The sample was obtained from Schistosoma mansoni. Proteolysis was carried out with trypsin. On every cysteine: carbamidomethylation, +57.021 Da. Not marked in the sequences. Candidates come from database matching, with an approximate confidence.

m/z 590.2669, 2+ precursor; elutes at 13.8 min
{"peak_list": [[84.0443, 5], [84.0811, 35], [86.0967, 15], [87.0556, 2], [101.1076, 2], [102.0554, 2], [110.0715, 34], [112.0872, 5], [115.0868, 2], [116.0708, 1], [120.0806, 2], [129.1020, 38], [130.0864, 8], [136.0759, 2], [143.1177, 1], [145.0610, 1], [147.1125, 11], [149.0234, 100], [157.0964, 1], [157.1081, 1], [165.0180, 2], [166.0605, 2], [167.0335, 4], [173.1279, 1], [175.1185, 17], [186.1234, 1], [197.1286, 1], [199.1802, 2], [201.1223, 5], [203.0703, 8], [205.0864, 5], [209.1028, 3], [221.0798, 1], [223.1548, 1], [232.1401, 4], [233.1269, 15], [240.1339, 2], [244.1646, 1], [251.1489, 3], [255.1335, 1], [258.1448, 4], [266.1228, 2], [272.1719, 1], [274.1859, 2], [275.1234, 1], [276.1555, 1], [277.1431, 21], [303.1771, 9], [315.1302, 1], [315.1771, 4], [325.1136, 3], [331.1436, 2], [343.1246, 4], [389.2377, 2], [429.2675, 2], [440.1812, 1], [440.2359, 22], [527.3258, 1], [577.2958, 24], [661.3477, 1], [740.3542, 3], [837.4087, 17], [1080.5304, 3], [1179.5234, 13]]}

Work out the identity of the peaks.
| m/z | ion |
|---|---|
| 110.0715 | immonium H |
| 577.2958 | y5 |
| 440.2359 | y4 |
| 837.4087 | y7 |
| 175.1185 | y1 |
| 1179.5234 | prec |
| 303.1771 | y3 |
| 112.0872 | immonium R-17 |
| 84.0443 | a1 |
| 232.1401 | y2 |
| 343.1246 | b4 |
| 740.3542 | y6 |
| 325.1136 | b4-18 |
| 136.0759 | immonium Y |
| 266.1228 | int(HAG) |
| 315.1302 | a4 |
| 440.1812 | b5 |
| 157.1081 | y1-18 |

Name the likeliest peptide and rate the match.
1. [-17.0265]-QSGSPYHHAGR - 99%

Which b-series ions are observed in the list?
b4 and b5.

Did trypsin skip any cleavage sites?
Zero missed sites.